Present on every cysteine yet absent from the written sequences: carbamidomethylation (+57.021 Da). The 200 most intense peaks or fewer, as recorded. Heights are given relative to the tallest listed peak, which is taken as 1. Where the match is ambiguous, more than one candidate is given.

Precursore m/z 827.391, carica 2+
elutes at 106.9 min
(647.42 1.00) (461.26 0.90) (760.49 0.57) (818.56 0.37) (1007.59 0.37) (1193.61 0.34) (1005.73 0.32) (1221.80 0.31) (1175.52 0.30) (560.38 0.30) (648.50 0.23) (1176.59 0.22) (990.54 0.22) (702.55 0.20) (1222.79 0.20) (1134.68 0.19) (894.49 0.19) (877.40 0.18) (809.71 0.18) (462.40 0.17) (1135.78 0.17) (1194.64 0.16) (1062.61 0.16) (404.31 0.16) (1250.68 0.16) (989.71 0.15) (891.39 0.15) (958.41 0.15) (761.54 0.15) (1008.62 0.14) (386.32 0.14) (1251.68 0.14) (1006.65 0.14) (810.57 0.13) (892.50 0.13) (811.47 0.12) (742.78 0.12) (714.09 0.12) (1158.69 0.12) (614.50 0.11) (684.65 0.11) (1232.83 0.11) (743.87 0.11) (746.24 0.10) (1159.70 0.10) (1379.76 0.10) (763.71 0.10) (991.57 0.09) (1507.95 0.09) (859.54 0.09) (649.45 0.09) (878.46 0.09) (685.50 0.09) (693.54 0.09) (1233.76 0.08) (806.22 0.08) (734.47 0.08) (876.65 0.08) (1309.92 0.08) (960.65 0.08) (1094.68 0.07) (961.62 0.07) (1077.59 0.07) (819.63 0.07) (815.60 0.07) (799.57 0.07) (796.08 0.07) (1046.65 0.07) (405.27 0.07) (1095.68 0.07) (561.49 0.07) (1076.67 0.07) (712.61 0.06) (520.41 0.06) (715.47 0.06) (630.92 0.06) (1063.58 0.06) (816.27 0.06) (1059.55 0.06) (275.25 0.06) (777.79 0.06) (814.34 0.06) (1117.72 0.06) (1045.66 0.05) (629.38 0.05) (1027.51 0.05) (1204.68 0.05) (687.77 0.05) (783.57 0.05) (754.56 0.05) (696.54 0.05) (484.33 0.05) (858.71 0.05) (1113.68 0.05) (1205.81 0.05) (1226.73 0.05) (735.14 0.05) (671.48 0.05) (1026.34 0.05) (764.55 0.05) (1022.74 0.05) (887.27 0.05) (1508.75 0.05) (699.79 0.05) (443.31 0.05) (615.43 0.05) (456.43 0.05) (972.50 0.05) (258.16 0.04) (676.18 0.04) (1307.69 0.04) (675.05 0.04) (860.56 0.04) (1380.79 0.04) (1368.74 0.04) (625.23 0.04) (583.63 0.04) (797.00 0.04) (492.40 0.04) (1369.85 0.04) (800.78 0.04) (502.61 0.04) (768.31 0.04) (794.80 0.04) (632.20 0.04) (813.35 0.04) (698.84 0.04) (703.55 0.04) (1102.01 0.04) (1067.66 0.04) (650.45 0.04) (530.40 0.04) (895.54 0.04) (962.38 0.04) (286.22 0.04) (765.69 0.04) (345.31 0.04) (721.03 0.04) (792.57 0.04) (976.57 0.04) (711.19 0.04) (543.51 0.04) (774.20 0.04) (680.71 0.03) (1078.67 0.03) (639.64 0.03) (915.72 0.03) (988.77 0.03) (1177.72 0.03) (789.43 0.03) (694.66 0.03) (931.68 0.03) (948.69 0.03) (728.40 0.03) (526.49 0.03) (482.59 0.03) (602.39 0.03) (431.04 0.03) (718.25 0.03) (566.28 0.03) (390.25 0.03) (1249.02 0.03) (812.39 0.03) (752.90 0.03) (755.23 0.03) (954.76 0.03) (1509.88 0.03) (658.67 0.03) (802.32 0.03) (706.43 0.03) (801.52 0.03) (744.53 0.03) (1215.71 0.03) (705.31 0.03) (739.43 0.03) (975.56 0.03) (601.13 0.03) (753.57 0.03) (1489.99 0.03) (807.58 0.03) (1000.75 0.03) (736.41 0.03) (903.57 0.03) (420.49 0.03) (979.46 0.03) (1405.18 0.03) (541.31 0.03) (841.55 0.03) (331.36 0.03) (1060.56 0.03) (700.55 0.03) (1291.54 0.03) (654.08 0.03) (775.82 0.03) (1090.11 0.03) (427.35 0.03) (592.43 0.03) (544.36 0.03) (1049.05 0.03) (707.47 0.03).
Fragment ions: y2 275.25, y3 404.31, y4 461.26, y5 560.38, y6 647.42, y7 760.49, y9 1005.73, y10 1134.68, y11 1221.80, y12 1368.74, b3 286.22, b5 520.41, b8 894.49, b9 1007.59, b11 1193.61, b12 1250.68, b13 1379.76, y3-H2O 386.32, y4-H2O 443.31, y6-H2O 629.38, y11-NH3 1204.68, b8-NH3 877.40, b9-NH3 990.54, b10-NH3 1077.59, p-H2O²⁺ 818.56, y4 iso1 462.40, y5 iso1 561.49, y6 iso1 648.50, y7 iso1 761.54, b8-NH3 iso1 878.46, b8 iso1 895.54, b9-NH3 iso1 991.57, y9 iso1 1006.65, b9 iso1 1008.62, b10-NH3 iso1 1078.67, y10 iso1 1135.78, b11 iso1 1194.64, y11-NH3 iso1 1205.81, y11 iso1 1222.79, b12 iso1 1251.68, y12 iso1 1369.85, b13 iso1 1380.79
Likeliest peptide: GLDFSENMLSVGEQK
Match confidence: 0.99
Alternative assignments: none found
Mods: none
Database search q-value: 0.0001
Protein match: Demethylmenaquinone methyltransferase (menG, P31113)
Taxon: Bacillus subtilis
Precursor neutral mass: 1652.767 Da
Order not shown by the fragments: G1-D3, N7-M8, Q14-K15

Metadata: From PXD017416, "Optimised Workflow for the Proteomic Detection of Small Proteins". Species sampled: Bacillus subtilis subsp. subtilis str. 168. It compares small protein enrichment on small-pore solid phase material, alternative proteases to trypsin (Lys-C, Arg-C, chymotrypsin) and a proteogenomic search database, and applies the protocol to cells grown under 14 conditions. Conditions of this sample: strain: 168 trp+; material: cells; extract: trypsin digest; method: LTQ Orbitrap Elite, CID. Digestion: trypsin. Frag. method: CID. Low-resolution MS/MS; allow 0.5 m/z on fragment masses.